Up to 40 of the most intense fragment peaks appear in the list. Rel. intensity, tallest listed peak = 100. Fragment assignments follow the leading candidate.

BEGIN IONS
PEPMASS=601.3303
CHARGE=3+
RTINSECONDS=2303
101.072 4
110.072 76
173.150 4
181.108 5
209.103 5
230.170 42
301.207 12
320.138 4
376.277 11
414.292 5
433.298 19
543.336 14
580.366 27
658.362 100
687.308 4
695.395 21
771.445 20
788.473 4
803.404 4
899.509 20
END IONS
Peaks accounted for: {"101.072": "imm Q", "110.072": "imm H", "181.108": "int AH-CO", "209.103": "int AH", "230.170": "whole tag", "301.207": "b1", "376.277": "y1", "414.292": "b2", "433.298": "y2", "543.336": "b3", "580.366": "y3", "658.362": "b4", "695.395": "y4", "771.445": "b5", "899.509": "b6"}
Top hit: (+229.16)-ALEDIQAHDFGK(+229.16) (confidence 0.99)
Chemical formula: C75[13C]8H130N18[15N]2O24 | Monoisotopic mass: 1800.9776 Da | Intensity explained: 95% | Backbone bonds with an ion: 10 of 11 | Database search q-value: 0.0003 | Organism: Danio rerio | Precursor neutral mass: 1800.969 Da | Peptide ends: one end was not made by the enzyme | Residues the ladder does not order: A7-H8

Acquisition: Sampled organism(s): Danio rerio. The protease here was trypsin. Run on Q Exactive.